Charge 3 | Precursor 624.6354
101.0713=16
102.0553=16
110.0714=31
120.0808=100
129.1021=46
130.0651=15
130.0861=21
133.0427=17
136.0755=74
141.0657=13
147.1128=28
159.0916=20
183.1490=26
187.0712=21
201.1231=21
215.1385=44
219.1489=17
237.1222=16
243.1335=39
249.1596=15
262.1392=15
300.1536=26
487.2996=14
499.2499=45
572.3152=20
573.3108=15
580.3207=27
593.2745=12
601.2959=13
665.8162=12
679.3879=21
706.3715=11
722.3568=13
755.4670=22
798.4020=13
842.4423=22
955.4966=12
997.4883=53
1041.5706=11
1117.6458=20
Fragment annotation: 147.1128 y_1 | 262.1392 y_2 | 593.2745 y_5 | 997.4883 y_9 | 499.2499 y_9++ | 601.2959 y_11++ | 665.8162 y_12++ | 722.3568 y_13++ | 187.0712 b_2 | 300.1536 b_3 | 129.1021 y_1-H2O | 130.0861 y_1-NH3 | 215.1385 IT internal | 243.1335 LE internal | 102.0553 imm E | 110.0714 imm H | 120.0808 imm F
Candidate: ADLELEGFPGHITTEDK - high, 99%
Mods: none
Monoisotopic mass: 1870.8949 Da
Mass error: -5.6 ppm
Backbone bonds with an ion: 9 of 16
Protein match: Disks large-associated protein 2 (DLGAP2, Q9P1A6)
Position in protein: 778-794
Neutral mass: 1870.884 Da
Termini: one end was not made by the enzyme
Order taken from the database: A1-D2, G7-F8, P9-I12, T13-E15

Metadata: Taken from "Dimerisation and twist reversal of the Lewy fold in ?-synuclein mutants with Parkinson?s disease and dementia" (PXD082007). The material is from Homo sapiens. The sample: material: brain; extract: sarkosyl-insoluble fraction; method: label-free LC-MS/MS, Q Exactive Plus. Cleaved with trypsin. The technique used to fragment the peptides was HCD.